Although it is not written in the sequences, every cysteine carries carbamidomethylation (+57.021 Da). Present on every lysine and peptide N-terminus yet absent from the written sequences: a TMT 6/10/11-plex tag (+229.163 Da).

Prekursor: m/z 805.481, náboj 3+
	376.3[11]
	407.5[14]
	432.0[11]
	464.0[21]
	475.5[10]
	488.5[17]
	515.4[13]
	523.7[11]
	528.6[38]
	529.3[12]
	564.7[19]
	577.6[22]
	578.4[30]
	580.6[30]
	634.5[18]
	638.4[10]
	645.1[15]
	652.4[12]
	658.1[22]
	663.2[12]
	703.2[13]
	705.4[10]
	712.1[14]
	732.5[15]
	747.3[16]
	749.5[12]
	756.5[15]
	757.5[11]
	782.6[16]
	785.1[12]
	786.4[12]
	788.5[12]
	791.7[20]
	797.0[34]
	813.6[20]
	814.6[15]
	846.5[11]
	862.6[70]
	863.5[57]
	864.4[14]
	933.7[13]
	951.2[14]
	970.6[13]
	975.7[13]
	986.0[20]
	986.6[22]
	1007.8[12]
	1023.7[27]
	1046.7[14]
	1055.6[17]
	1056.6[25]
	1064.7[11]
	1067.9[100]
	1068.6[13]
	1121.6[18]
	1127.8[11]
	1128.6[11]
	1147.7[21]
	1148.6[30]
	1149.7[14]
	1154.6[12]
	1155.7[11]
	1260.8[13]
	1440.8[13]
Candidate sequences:
  LAQTLGLEVLGDIPLHLNIR (0.90)
Calculated monoisotopic mass: 2413.4260 Da
Share of listed intensity explained: 25%
Bonds covered: 10 of 19
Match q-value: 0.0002
Protein: Iron-sulfur cluster transfer protein NUBPL (NUBPL, Q8TB37)
Protein's organism: Homo sapiens
Observed mass: 2413.421 Da
Order not fixed by the main ion series: L1-L5, L7-E8, P14-L15, L17-R20
Peak identities:
m/z 862.6: y7
m/z 528.6: b8(2+)
m/z 1147.7: y10
m/z 813.6: b6
m/z 634.5: b10(2+) or y5-H2O
m/z 488.5: y8(2+)
m/z 1055.6: b8
m/z 756.5: b5
m/z 515.4: y4
m/z 975.7: y8
m/z 1260.8: y11
m/z 663.2: b11(2+)
m/z 652.4: y5
m/z 1154.6: b9
m/z 432.0: y7(2+)

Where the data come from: In terms of species, the sample is from Homo sapiens. The proteins had been digested by trypsin. Acquisition details: instrument Orbitrap Fusion Lumos, fragmentation CID. The fragment scans are low resolution (about ±0.5 m/z).